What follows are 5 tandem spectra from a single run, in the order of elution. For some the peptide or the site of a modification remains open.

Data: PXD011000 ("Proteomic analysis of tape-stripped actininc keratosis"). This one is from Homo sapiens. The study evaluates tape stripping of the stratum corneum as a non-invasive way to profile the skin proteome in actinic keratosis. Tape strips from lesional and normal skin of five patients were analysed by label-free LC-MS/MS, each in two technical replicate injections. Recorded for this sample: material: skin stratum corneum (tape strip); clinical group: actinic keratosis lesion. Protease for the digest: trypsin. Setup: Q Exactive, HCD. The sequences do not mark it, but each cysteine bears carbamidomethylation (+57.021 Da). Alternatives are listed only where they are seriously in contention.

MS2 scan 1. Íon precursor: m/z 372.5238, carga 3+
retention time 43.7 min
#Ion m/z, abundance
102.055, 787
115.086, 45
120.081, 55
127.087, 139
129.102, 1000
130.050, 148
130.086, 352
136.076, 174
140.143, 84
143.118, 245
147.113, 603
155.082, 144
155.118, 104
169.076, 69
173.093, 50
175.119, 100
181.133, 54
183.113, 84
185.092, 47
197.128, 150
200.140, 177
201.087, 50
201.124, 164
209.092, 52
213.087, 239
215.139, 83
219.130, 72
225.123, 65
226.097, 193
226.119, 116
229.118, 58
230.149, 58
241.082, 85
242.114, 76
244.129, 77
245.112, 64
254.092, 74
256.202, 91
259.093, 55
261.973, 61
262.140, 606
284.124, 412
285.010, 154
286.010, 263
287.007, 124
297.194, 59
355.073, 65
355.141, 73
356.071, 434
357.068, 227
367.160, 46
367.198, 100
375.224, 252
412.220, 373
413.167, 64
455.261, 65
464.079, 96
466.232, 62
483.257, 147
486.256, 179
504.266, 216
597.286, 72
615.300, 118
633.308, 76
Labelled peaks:
  147.113 y(1) +K
  262.140 y(2) +D
  375.224 y(3) +L
  504.266 y(4) +E
  633.308 y(5) +E
  200.140 b(2) +KA
  297.194 b(3) +P
  412.220 b(4) +D
  483.257 b(5) +A
  129.102 y(1)-18
  130.086 y(1)-17
  244.129 y(2)-18
  245.112 y(2)-17
  486.256 y(4)-18
  615.300 y(5)-18
  183.113 b(2)-17
  466.232 b(5)-17
  455.261 a(5)
  284.124 int. APD
  413.167 int. PDAE
  102.055 imm E
Plausible peptides:
1. KAPDAEELDK [almost certain, 99%]

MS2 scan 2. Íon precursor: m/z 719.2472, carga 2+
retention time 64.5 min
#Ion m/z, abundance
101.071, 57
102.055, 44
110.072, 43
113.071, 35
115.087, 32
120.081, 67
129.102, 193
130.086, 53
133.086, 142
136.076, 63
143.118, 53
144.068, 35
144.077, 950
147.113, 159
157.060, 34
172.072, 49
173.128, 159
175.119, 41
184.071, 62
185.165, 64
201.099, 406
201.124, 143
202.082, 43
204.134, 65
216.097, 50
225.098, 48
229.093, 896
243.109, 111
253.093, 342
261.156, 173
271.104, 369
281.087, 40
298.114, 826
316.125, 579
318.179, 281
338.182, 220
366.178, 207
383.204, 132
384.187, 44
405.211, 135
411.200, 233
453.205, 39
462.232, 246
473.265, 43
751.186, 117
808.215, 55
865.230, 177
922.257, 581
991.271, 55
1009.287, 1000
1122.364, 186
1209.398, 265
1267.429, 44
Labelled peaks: none
Plausible peptides: no confident match

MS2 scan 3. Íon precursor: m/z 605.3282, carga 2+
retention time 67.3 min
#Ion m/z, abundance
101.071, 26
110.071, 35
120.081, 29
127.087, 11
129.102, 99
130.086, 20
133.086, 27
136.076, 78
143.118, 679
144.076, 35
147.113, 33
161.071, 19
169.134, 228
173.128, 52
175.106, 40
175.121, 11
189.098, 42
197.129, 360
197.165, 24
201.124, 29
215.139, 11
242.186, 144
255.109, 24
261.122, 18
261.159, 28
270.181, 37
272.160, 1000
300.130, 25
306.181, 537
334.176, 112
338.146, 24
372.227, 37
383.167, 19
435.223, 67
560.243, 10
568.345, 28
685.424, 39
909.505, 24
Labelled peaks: none
Plausible peptides: unassigned

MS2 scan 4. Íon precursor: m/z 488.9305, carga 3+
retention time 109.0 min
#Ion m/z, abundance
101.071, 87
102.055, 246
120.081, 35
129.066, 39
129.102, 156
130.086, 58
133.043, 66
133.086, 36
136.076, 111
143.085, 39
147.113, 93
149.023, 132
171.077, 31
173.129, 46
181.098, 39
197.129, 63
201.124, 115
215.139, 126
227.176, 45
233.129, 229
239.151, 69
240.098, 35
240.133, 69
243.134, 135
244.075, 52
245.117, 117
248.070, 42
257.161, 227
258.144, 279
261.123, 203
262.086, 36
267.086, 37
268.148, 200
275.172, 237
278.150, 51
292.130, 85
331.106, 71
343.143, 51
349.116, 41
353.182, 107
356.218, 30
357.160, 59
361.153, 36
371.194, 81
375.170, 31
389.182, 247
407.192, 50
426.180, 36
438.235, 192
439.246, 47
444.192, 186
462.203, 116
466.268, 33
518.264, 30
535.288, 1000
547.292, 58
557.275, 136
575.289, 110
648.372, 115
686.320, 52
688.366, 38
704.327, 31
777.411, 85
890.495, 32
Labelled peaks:
  147.113 y(1) +K
  275.172 y(2) +Q
  438.235 y(3) +Y
  535.288 y(4) +P
  268.148 y(4)^2+
  648.372 y(5) +I
  777.411 y(6) +E
  890.495 y(7) +L
  201.124 b(2) +LS
  361.153 b(3) +C
  462.203 b(4) +T
  575.289 b(5) +I
  688.366 b(6) +L
  129.102 y(1)-18
  130.086 y(1)-17
  257.161 y(2)-18
  258.144 y(2)-17
  518.264 y(4)-17
  343.143 b(3)-18
  444.192 b(4)-18
  557.275 b(5)-18
  173.129 a(2)
  547.292 a(5)
  197.129 int. TI-18
  215.139 int. TI
  227.176 int. IL
  233.129 int. PY-28
  243.134 int. LE
  244.075 int. CT-18
  248.070 int. SC
  261.123 int. PY
  262.086 int. CT
  292.130 int. YQ
  331.106 int. SCT-18
  349.116 int. SCT
  356.218 int. ILE
  357.160 int. CTI-18
  375.170 int. CTI
  389.182 int. PYQ
  101.071 imm Q
  102.055 imm E
  133.043 imm C(cam)
  136.076 imm Y
Plausible peptides:
1. LSCTILEIPYQK [almost certain, 99%]

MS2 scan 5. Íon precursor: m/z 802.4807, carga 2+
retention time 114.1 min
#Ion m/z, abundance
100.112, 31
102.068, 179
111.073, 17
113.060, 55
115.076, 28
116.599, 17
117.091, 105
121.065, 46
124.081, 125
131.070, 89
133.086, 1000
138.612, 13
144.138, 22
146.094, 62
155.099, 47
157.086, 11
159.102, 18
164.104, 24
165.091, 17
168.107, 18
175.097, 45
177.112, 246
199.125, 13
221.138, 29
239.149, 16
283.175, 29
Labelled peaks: none
Plausible peptides: no reliable match